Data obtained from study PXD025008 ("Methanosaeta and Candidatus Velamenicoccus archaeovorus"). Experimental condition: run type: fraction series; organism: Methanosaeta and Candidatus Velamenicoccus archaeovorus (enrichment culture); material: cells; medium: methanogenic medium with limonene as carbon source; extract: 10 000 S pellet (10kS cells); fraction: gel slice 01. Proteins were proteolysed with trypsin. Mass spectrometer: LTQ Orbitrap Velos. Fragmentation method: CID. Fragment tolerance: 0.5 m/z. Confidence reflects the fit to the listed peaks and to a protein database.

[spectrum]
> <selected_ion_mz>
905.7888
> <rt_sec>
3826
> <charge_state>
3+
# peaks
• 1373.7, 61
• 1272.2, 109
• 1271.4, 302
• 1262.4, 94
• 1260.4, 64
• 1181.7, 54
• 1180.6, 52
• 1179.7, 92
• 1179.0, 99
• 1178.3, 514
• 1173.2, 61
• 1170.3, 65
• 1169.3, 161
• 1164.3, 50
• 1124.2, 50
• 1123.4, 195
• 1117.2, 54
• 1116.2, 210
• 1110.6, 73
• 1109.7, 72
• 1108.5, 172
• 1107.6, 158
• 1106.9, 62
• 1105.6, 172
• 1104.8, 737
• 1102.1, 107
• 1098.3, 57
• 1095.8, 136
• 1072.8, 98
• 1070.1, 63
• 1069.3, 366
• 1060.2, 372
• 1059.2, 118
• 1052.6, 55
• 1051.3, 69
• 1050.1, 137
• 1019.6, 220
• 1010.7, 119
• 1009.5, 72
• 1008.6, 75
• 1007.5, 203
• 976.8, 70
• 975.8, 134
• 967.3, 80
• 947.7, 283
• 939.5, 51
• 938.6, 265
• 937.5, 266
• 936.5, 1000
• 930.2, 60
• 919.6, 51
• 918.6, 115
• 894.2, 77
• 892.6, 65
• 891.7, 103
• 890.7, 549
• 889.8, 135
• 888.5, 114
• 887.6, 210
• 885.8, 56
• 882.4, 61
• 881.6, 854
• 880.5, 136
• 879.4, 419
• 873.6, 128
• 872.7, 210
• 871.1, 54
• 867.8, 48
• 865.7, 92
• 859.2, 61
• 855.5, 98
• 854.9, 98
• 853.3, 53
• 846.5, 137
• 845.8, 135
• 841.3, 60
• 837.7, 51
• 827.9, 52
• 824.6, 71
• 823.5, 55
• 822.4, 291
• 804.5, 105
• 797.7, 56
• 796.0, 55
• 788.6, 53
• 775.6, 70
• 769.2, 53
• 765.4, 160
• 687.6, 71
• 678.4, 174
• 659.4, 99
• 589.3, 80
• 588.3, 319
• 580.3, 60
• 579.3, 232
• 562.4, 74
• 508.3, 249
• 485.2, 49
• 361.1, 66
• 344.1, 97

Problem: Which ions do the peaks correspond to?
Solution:
508.3,y3 +FWR
579.3,y4 +A
678.4,y5 +V
765.4,y6 +S
822.4,y7 +G
879.4,y8 +G
936.5,y9 +G
1007.5,y10 +A
1108.5,y11 +T
1179.7,y12 +A
1059.2,y20(2+)
1116.2,y21(2+) +N
485.2,b5
1373.7,b13
854.9,b16(2+) +YAT
890.7,b17(2+) +A
947.7,b19(2+) +GG
975.8,b20(2+) +G
1019.6,b21(2+) +S
1069.3,b22(2+) +V
1104.8,b23(2+) +A
1178.3,b24(2+) +F
1271.4,b25(2+) +W
1050.1,y20-18(2+)
881.6,b17-18(2+)
1060.2,b22-18(2+)
804.5,b15(2+) or y7-18
1010.7,y19(2+) or b21-18(2+)
580.3,y4 iso1
823.5,y7 iso1
880.5,y8 iso1
937.5,y9 iso1
1008.6,y10 iso1
1109.7,y11 iso1
1180.6,y12 iso1

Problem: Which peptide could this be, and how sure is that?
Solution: GSNLINPGTDKYLYATAGGGSVAFWR
Est. probability: 99%

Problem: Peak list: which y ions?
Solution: y3, y4, y5, y6, y7, y8, y9, y10, y11, y12, y20 and y21.

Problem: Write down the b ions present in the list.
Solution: b5, b13, b16, b17, b19, b20, b21, b22, b23, b24 and b25.

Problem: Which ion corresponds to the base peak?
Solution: The peak at m/z 936.5 belongs to y9, i.e. the last 9 residues (GGGSVAFWR), charge 1+.